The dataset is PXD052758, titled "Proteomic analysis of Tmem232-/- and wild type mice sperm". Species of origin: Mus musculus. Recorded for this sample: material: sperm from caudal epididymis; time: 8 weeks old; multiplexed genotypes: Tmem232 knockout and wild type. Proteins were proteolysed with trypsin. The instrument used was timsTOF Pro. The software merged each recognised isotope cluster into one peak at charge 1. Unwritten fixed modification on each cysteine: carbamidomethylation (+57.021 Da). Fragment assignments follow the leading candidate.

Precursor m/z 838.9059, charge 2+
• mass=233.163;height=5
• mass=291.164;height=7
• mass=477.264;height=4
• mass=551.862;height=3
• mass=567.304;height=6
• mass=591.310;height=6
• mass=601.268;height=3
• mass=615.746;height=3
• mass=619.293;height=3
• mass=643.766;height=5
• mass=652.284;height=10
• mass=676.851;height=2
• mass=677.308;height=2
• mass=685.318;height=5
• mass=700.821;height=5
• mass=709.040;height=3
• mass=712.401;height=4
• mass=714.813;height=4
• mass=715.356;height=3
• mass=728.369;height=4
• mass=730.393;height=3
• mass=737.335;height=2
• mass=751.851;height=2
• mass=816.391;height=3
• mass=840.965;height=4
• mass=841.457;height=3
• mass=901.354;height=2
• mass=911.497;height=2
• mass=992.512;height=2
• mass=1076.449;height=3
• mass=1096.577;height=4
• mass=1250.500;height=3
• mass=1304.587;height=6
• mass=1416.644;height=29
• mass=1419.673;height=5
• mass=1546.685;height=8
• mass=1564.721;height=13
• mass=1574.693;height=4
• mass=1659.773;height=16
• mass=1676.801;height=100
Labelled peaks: y3 at 291.164; y5 at 477.264; y6 at 591.310; y7 at 728.369; y11²⁺ at 652.284; y12 at 1416.644; b12²⁺ at 737.335; y11-NH3²⁺ at 643.766; y13-NH3 at 1546.685; b11-NH3²⁺ at 685.318; a2 at 233.163; precursor at 1676.801
Plausible peptides:
1. IFINNEW[Dioxidation]HNSVSGK | 0.85
Chemical formula: C74H109N21O24 | Intensity explained: 62% | Taxon: Mus musculus | Observed mass: 1675.797 Da | Order not shown by the fragments: I1-F2, N4-W7, S10-V11, G13-K14